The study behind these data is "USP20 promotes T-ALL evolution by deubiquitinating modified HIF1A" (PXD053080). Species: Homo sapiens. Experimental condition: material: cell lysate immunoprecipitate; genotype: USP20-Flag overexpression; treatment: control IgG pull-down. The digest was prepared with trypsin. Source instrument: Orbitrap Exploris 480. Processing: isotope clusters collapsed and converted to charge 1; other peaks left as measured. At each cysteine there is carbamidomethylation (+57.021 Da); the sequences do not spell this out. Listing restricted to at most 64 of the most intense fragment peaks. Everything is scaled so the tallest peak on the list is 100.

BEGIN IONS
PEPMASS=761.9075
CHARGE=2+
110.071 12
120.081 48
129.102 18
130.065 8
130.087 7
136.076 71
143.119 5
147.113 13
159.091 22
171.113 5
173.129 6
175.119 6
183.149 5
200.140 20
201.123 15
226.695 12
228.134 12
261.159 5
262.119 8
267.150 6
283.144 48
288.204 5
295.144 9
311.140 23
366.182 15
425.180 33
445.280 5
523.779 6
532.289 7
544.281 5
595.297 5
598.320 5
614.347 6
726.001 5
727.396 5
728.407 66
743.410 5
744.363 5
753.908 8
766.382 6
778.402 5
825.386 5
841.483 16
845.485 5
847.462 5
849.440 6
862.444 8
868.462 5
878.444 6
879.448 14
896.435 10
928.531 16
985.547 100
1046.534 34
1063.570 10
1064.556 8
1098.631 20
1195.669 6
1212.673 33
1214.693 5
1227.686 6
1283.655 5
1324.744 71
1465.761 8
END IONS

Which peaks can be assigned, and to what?
y1 +K = 147.113, y4 +QGL = 445.280, y6 +PW = 728.407, y7 +L = 841.483, y8 +S = 928.531, y9 +G = 985.547, y10 +L = 1098.631, y11 +N = 1212.673, b2 +YF = 311.140, b3 +N = 425.180, b5 +LG = 595.297, y1-18 = 129.102, y1-17 = 130.087, y11-17 = 1195.669, y11-17^2 = 598.320, a2 = 283.144, int LG-28 = 143.119, int LG = 171.113, int SL-28 = 173.129, int NL-28 = 200.140, int SL = 201.123, int NL = 228.134, int FN = 262.119, imm(F) = 120.081, imm(Y) = 136.076, imm(W) = 159.091

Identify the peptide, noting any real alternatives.
YFNLGSLPWQGLK
Certainty: high, 99%

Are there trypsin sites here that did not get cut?
None were missed.